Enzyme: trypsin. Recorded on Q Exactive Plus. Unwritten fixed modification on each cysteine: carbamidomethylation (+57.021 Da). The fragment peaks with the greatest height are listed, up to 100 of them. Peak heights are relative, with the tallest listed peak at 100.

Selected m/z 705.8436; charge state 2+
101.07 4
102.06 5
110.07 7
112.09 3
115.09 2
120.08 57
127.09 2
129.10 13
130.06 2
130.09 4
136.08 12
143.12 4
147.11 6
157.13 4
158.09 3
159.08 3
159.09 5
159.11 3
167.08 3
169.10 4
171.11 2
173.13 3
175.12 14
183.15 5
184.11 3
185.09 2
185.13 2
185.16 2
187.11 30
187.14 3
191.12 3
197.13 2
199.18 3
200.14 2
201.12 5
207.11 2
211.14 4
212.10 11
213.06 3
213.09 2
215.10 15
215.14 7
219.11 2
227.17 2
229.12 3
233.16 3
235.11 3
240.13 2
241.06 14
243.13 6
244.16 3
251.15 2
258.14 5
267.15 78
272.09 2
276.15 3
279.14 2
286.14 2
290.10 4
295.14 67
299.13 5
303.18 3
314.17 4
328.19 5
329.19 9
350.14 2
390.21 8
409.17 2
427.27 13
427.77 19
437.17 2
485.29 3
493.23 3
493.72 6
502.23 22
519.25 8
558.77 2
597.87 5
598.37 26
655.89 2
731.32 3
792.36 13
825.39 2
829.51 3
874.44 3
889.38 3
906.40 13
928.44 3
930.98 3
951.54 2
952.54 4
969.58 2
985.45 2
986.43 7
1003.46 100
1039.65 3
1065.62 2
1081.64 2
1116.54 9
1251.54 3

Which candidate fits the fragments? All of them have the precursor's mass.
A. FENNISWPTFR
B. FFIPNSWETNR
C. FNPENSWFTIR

Choice B (FFIPNSWETNR).

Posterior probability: 99%
Fragment annotation: E immonium at 102.06 | R-NH3 immonium at 112.09 | F immonium at 120.08 | y1-NH3 at 158.09 | W immonium at 159.09 | y1 at 175.12 | int. IP-CO at 183.15 | int. PN-CO at 184.11 | int. IP at 211.14 | int. PN at 212.10 | a2 at 267.15 | b2 at 295.14 | int. PNS at 299.13 | y3 at 390.21 | y8-H2O++ at 493.23 | y8-NH3++ at 493.72 | y8++ at 502.23 | y4 at 519.25 | y9++ at 558.77 | y6 at 792.36 | y7-NH3 at 889.38 | y7 at 906.40 | y8-H2O at 985.45 | y8-NH3 at 986.43 | y8 at 1003.46 | y9 at 1116.54